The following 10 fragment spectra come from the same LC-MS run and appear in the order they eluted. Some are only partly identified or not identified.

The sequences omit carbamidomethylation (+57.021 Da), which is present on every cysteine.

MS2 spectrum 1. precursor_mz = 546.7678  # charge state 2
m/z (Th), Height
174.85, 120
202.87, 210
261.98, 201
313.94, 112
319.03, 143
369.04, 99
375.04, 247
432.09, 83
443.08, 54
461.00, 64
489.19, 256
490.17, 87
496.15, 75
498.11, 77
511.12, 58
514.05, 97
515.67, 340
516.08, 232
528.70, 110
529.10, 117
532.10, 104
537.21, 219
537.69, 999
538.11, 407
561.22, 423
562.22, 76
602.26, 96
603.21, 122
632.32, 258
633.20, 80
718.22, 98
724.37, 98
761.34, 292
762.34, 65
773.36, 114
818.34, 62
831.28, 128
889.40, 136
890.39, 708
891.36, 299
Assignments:
y1 or a2: 174.85
b2: 202.87
y2: 261.98
b3-H2O: 313.94
y3: 375.04
b4-H2O: 443.08
b4: 461.00
y8^2: 496.15
b5-H2O: 514.05
b5: 532.10
precursor-H2O^2: 537.69
y4: 561.22
y4 isotope: 562.22
y5: 632.32
y5 isotope: 633.20
b6: 718.22
y6: 761.34
y6 isotope: 762.34
b7: 831.28
y7: 890.39
y7 isotope: 891.36
Sequences that fit:
* TTEEAWLSR (0.99)
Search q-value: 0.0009
Termini: one end was not made by the enzyme

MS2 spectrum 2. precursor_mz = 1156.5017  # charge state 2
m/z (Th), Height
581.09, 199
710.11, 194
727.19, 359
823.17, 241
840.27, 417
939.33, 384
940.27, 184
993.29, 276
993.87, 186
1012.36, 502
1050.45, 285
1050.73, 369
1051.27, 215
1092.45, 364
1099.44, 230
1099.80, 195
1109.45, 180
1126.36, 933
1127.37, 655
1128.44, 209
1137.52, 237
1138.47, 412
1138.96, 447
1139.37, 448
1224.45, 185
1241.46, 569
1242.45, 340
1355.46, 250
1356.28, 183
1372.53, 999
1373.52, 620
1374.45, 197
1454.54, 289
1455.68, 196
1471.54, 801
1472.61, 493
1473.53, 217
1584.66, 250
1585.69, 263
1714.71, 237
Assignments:
b6-NH3: 581.09
b7-NH3: 710.11
b7: 727.19
b8-NH3: 823.17
b8: 840.27
b9: 939.33
b9 isotope: 940.27
y18^2: 993.29
y9: 1012.36
y19^2: 1050.73
y20^2: 1099.44
y10-NH3: 1109.45
y10: 1126.36
y10 isotope: 1127.37
y11-NH3: 1224.45
y11: 1241.46
y11 isotope: 1242.45
y12-NH3: 1355.46
y12-NH3 isotope: 1356.28
y12: 1372.53
y12 isotope: 1373.52
y13-NH3: 1454.54
y13-NH3 isotope: 1455.68
y13: 1471.54
y13 isotope: 1472.61
y14: 1584.66
y14 isotope: 1585.69
Sequences that fit:
* NPDEAAEIVMDNGGQDENHQK isolated at M+1 (0.65)
* NPDEAAEIVMDN[Deamidated]GGQDENHQK (0.35)

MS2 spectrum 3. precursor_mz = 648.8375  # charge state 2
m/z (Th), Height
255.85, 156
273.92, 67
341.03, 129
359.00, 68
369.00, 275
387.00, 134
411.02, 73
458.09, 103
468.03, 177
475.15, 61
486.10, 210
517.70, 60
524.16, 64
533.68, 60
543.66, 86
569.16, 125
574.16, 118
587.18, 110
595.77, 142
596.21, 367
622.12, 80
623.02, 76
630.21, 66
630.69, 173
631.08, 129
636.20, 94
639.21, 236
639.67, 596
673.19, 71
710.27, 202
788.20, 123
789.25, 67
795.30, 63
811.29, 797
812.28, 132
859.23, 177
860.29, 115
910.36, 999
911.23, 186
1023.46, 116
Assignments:
b3: 273.92
a4: 359.00
b4-H2O: 369.00
b4: 387.00
y3: 411.02
a5: 458.09
b5-H2O: 468.03
b5: 486.10
y4: 524.16
b6-H2O: 569.16
b6: 587.18
y5-NH3: 622.12
a7: 630.21
y5: 639.21
precursor-H2O^2: 639.67
y6: 710.27
y7: 811.29
y7 isotope: 812.28
y8: 910.36
y8 isotope: 911.23
y9: 1023.46
Sequences that fit:
* N[Deamidated]GTIVTADLTYK (0.98)
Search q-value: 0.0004

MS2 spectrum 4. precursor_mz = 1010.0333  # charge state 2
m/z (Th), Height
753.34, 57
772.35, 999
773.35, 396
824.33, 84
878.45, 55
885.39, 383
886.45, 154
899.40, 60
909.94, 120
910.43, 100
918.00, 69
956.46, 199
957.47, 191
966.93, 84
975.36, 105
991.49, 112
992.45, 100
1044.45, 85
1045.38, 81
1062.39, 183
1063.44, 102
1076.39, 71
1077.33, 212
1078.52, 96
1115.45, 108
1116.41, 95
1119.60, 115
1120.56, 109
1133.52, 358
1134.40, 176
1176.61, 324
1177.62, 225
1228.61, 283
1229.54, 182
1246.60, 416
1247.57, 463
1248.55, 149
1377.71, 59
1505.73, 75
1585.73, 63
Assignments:
b8-H2O: 753.34
y7: 772.35
y7 isotope: 773.35
b9-H2O: 824.33
y8: 885.39
y8 isotope: 886.45
b10: 899.40
y9: 956.46
b11-H2O: 1044.45
b11: 1062.39
b11 isotope: 1063.44
b12-H2O: 1115.45
b12-H2O isotope: 1116.41
y10: 1119.60
b12: 1133.52
b12 isotope: 1134.40
y11: 1176.61
y11 isotope: 1177.62
b13-H2O: 1228.61
b13-H2O isotope: 1229.54
b13: 1246.60
y12: 1247.57
y12 isotope: 1248.55
Sequences that fit:
* ATVELGAEAGYALPQLATSR isolated at M+1 (0.50)
* ATVELGAEAGYALPQ[Deamidated]LATSR (0.35)

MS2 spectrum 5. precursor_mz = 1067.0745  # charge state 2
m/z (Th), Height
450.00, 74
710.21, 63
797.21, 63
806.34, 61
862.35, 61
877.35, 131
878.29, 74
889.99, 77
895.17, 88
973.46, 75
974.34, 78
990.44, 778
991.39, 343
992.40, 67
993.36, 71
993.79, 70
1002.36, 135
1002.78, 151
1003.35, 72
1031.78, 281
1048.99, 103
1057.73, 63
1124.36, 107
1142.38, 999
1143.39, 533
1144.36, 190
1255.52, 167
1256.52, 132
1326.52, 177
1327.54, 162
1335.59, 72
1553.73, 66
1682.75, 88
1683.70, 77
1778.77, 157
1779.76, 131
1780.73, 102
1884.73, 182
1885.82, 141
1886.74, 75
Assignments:
y4: 450.00
y6: 710.21
y7: 797.21
b8: 806.34
b9: 877.35
b9 isotope: 878.29
y16^2: 889.99
b10-NH3: 973.46
y18^2: 974.34
b10: 990.44
b10 isotope: 991.39
y19^2: 1002.78
y10-H2O: 1124.36
y10: 1142.38
y10 isotope: 1143.39
y11: 1255.52
y11 isotope: 1256.52
y12: 1326.52
y12 isotope: 1327.54
b13: 1335.59
y14: 1553.73
b16: 1682.75
b16 isotope: 1683.70
y16: 1778.77
y16 isotope: 1779.76
b18: 1884.73
b18 isotope: 1885.82
Sequences that fit:
* KGPAPQNLAIPTFSFLSDTK isolated at M+1 (0.90)
* KGPAPQNLAIPTFSFISDTK isolated at M+1 (0.10)

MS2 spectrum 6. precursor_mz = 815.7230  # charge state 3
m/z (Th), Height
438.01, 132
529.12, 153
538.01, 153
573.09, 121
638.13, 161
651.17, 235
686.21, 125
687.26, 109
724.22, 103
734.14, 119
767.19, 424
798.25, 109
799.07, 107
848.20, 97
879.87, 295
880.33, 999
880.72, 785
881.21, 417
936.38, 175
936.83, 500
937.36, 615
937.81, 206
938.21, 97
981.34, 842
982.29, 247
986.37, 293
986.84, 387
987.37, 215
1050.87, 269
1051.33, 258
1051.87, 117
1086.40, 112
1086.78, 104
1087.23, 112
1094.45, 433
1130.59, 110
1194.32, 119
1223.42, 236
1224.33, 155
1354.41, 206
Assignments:
y4: 438.01
b5: 529.12
y6: 638.13
y12^2: 686.21
b12-NH3^2 or b12-H2O^2: 724.22
y7: 767.19
b7: 798.25
y8: 880.33
y9: 981.34
y9 isotope: 982.29
y10: 1094.45
y11: 1223.42
y11 isotope: 1224.33
Sequences that fit:
* ERGADLRYNM[Oxidation]EITLEEAFSGK (0.75)

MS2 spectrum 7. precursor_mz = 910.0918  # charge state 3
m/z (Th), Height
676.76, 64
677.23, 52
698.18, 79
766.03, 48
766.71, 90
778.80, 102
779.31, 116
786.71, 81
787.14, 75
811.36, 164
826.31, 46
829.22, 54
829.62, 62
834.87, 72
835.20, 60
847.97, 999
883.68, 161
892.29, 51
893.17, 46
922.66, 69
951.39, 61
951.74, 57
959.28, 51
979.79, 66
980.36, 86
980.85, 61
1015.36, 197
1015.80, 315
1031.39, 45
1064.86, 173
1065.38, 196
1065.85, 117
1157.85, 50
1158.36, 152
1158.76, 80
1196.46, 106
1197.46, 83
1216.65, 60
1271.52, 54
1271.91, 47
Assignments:
y13^2: 676.76
b6: 698.18
b13^2 or y21-H2O^3: 766.71
y15^2: 779.31
y8: 826.31
y16^2: 829.62
y23^3: 847.97
y17^2: 922.66
b17^2: 951.39
y18^2: 980.36
y19^2: 1015.80
y20^2: 1065.38
y21^2: 1158.36
y12: 1196.46
y12 isotope: 1197.46
Sequences that fit:
* DAPEWVADWTGFRPDSAPPIEGGEK isolated at M+1 (0.90)
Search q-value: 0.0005

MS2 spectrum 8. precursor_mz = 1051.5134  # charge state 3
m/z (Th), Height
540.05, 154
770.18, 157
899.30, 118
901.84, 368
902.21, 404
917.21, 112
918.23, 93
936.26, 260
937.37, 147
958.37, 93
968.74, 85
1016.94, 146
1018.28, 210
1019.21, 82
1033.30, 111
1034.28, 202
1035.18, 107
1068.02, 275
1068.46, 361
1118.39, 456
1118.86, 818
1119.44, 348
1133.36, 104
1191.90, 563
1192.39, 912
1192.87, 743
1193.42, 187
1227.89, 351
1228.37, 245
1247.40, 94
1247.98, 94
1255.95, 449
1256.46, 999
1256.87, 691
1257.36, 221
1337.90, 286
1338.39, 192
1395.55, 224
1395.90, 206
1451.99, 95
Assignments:
b7: 770.18
b8-H2O or y18^2: 899.30
b8: 917.21
y10 or b9: 1018.28
y21^2 or b20^2: 1068.02
y22^2: 1118.86
y11: 1133.36
y23^2: 1192.39
y24^2: 1227.89
b11: 1228.37
y25^2: 1256.46
y26^2: 1337.90
b12-H2O: 1338.39
y27^2: 1395.55
y28^2: 1451.99
Sequences that fit:
* SYLDYGAFTPIQVAATHALN[Deamidated]GDGSDIAEVR (0.80)

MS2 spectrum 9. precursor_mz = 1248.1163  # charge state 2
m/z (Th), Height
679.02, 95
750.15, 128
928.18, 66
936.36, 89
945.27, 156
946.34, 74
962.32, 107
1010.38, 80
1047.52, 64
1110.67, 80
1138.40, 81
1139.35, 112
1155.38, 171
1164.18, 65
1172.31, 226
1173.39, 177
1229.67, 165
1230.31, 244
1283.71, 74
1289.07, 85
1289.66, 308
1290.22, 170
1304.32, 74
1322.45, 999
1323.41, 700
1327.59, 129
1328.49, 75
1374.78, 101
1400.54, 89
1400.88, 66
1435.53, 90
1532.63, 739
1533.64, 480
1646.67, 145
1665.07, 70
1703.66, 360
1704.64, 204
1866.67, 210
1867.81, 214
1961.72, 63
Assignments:
y6: 750.15
b9-NH3: 945.27
b9-NH3 isotope: 946.34
b9: 962.32
y8: 1010.38
y18^2: 1047.52
y9: 1138.40
y20^2: 1139.35
b11-NH3: 1155.38
b11: 1172.31
b11 isotope: 1173.39
y11-H2O: 1304.32
y11: 1322.45
y11 isotope: 1323.41
y12: 1435.53
y13: 1532.63
y13 isotope: 1533.64
y14: 1646.67
y15: 1703.66
y15 isotope: 1704.64
y16: 1866.67
y16 isotope: 1867.81
y17-H2O: 1961.72
Sequences that fit:
* TDIANIYGNPLPSQLFSEMIDR isolated at M+1 (0.98)
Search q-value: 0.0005

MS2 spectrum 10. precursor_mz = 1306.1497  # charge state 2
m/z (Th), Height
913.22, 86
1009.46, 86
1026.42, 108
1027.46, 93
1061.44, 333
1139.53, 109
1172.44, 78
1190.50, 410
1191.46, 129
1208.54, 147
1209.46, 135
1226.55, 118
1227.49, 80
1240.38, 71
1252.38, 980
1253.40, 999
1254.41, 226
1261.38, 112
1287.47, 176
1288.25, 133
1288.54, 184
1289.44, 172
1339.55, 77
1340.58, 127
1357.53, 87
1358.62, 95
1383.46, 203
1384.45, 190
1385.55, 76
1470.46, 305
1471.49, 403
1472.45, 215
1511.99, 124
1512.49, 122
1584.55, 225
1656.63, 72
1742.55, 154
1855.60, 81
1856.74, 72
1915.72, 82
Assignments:
b10-NH3: 1009.46
b10: 1026.42
b11: 1139.53
b12-H2O: 1208.54
b12-H2O isotope: 1209.46
b12: 1226.55
b12 isotope: 1227.49
y10: 1253.40
y10 isotope: 1254.41
b13-H2O: 1339.55
b13-NH3: 1340.58
b13: 1357.53
y11: 1384.45
y11 isotope: 1385.55
y12: 1471.49
y12 isotope: 1472.45
y13: 1584.55
y15: 1742.55
y16: 1855.60
Sequences that fit:
* LNIDTVVLSAISMPEICESFSQ[Deamidated]R isolated at M+1 (0.70)
* LNIDTVVLSAISMPEICESFSQR isolated at M+2 (0.20)

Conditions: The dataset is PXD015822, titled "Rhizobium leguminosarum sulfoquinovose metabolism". Taxonomy: Rhizobium cf. leguminosarum. Experimental condition: material: whole cell lysate; treatment: sulfoquinovose. Proteins were proteolysed with trypsin. For these measurements the instrument was LTQ Orbitrap Elite and fragmentation was done by CID. The fragment scans are low resolution (about ±0.5 m/z).